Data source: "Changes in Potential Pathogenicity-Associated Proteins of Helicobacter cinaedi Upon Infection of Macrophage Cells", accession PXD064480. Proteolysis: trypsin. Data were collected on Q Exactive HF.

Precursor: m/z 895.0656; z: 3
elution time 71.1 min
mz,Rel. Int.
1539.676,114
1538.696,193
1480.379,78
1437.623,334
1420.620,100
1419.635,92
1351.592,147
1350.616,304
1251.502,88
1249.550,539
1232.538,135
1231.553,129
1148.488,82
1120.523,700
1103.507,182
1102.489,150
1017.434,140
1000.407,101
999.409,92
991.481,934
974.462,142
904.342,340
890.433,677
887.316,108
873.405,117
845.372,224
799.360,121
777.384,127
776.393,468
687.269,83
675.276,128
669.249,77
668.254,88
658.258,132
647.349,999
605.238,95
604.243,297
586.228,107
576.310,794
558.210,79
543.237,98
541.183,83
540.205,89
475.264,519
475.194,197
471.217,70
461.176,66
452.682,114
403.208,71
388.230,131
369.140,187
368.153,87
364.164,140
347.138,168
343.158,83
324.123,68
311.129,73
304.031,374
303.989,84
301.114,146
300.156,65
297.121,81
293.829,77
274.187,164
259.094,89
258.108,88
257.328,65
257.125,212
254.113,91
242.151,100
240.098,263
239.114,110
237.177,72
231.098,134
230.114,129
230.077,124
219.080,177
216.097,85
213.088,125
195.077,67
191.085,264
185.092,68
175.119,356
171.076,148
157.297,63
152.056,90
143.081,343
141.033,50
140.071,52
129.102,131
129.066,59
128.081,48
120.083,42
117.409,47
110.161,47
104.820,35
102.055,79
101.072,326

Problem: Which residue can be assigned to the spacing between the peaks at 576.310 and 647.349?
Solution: Observed 71.039, residue mass 71.037, matched to alanine (A).

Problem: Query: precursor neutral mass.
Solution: The calculation (m/z − 1.00728) × 3 returns 2682.175 Da.

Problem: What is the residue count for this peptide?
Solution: 24 residues long.

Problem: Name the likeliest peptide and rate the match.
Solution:
#1 SMQQEANDIQTSTEETNEATSNVR (almost certain, 99%)

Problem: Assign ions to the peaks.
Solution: 101.072: Imm-Q | 102.055: Imm-E | 175.119: y1 | 191.085: a2 | 213.088: int. TE-H2O | 216.097: int. TN | 219.080: b2 | 230.077: int. ND | 230.114: int. QT | 231.098: int. TE | 240.098: int. QE-H2O | 242.151: int. IQ | 257.125: int. QQ | 258.108: int. QE | 259.094: int. EE | 274.187: y2 | 301.114: int. AND | 347.138: b3 | 388.230: y3 | 471.217: int. NDIQ | 475.194: b4 | 475.264: y4 | 576.310: y5 | 586.228: b5-H2O | 604.243: b5 | 647.349: y6 | 675.276: b6 | 776.393: y7 | 873.405: y8-NH3 | 887.316: b8-NH3 | 890.433: y8 | 904.342: b8 | 974.462: y9-NH3 | 991.481: y9 | 999.409: b9-H2O | 1000.407: b9-NH3 | 1017.434: b9 | 1103.507: y10-NH3 | 1120.523: y10 | 1231.553: y11-H2O | 1232.538: y11-NH3 | 1350.616: y12 | 1419.635: y13-H2O | 1420.620: y13-NH3 | 1538.696: y14

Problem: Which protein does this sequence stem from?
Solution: Hemolysin secretion protein (HCBAA847_2012, A0AAI8MNZ3), residues 253 to 276.

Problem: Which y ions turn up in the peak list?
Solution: y1, y2, y3, y4, y5, y6, y7, y8, y9, y10, y12 and y14.

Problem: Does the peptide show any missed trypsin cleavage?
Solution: No missed cleavages.